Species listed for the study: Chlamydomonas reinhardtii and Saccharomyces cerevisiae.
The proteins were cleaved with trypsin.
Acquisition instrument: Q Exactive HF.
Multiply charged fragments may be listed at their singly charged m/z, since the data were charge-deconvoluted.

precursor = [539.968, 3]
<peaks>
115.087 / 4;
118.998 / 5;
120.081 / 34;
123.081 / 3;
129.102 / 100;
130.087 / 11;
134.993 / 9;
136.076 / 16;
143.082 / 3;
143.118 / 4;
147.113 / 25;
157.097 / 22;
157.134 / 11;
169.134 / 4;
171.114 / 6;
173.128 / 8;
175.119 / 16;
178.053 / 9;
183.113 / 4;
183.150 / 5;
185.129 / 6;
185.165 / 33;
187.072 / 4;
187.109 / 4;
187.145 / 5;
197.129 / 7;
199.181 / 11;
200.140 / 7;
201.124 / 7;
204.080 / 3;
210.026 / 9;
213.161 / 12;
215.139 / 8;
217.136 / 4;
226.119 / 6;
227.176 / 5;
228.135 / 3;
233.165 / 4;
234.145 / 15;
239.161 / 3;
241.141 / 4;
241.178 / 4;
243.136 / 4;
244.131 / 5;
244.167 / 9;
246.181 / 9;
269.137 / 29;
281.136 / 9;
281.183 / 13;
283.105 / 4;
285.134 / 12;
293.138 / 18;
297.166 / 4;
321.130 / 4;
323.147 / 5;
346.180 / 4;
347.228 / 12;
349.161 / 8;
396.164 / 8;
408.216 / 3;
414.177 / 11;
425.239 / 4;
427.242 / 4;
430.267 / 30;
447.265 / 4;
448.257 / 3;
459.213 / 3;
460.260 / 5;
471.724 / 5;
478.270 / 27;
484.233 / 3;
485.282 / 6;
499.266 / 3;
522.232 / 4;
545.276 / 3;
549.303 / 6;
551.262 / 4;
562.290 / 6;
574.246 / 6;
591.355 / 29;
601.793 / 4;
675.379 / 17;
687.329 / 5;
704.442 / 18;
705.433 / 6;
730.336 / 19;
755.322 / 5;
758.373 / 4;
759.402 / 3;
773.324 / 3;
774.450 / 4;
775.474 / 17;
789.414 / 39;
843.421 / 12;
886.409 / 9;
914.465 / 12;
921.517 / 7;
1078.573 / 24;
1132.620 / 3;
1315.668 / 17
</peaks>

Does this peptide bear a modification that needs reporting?
None to report.

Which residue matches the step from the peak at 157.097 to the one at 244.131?
The interval measures 87.034 and matches serine (S), residue mass 87.032.

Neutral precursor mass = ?
The value is 1616.882 Da, the product of (m/z − 1.00728) and 3.

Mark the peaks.
147.113 -> y(1) +K; 246.181 -> y(2) +V; 347.228 -> y(3) +T; 478.270 -> y(4) +M; 591.355 -> y(5) +I; 704.442 -> y(6) +L; 775.474 -> y(7) +A; 1132.620 -> y(10) +EDL; 157.097 -> b(2) +GV; 244.131 -> b(3) +S; 730.336 -> b(7); 843.421 -> b(8) +L; 914.465 -> b(9) +A; 130.087 -> y(1)-NH3; 460.260 -> y(4)-H2O; 226.119 -> b(3)-H2O; 129.102 -> a(2); 346.180 -> int. IMT

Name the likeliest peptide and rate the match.
GVSNKEDLALIMTVK
Certainty: secure, 99%

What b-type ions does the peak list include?
b2, b3, b7, b8 and b9.

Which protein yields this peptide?
Multifunctional protein URA2 (URA2, P07259, Saccharomyces cerevisiae), residues 1656 to 1670.